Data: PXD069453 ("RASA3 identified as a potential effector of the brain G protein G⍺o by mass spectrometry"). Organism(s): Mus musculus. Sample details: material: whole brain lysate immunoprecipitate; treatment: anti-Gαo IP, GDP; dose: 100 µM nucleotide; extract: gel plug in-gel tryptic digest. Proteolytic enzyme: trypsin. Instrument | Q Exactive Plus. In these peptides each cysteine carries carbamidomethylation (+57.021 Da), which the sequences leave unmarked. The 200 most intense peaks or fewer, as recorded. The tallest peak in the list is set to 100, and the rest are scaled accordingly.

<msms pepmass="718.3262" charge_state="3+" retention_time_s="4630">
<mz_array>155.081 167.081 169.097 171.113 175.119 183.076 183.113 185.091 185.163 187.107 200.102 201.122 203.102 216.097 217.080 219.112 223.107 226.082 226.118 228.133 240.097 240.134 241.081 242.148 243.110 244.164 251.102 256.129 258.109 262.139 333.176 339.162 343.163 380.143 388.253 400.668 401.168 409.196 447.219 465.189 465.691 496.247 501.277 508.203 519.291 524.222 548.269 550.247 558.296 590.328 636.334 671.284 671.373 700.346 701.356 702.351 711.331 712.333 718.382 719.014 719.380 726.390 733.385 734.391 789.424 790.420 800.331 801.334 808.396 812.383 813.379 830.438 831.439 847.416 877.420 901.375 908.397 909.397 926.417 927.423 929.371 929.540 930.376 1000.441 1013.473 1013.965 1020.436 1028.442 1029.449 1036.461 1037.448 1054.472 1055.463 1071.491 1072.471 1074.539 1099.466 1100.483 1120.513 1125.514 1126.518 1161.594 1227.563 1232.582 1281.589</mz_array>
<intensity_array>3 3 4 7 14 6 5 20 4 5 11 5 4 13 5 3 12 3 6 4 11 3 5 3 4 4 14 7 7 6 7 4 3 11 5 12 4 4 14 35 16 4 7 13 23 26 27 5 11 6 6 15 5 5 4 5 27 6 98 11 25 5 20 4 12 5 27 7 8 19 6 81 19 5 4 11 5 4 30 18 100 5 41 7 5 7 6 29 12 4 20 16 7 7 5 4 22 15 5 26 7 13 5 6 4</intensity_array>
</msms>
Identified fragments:
y2 +DK: 262.139
y3 +A: 333.176
y4 +N: 447.219
y5 +T: 548.269
y6 +Y: 711.331
y7 +T: 812.383
y8 +N: 926.417
y9 +Q: 1054.472
y10 +A: 1125.514
b3 +RHD: 409.196
b4 +D: 524.222
b5 +F: 671.284
b6 +E: 800.331
b6^2: 400.668
b7 +E: 929.371
b7^2: 465.189
b8 +V: 1028.442
b9 +A: 1099.466
b9^2: 550.247
y8-H2O: 908.397
y9-H2O: 1036.461
y9-NH3: 1037.448
a7: 901.375
a8: 1000.441
a9: 1071.491
internal VA: 171.113
internal AQ: 200.102
internal NT: 216.097
internal QN: 243.110
b6^2 M+1: 401.168
b7^2 M+1: 465.691
y6 M+1: 712.333
b6 M+1: 801.334
y7 M+1: 813.379
y8-H2O M+1: 909.397
y8 M+1: 927.423
b7 M+1: 930.376
b8 M+1: 1029.449
y10 M+1: 1126.518
Peptide call: RHDDFEEVAQNTYTNADK (very likely)
Modified residues: none
Monoisotopic mass: 2151.9457 Da
Mass error: +5.1 ppm
Share of listed intensity explained: 50%
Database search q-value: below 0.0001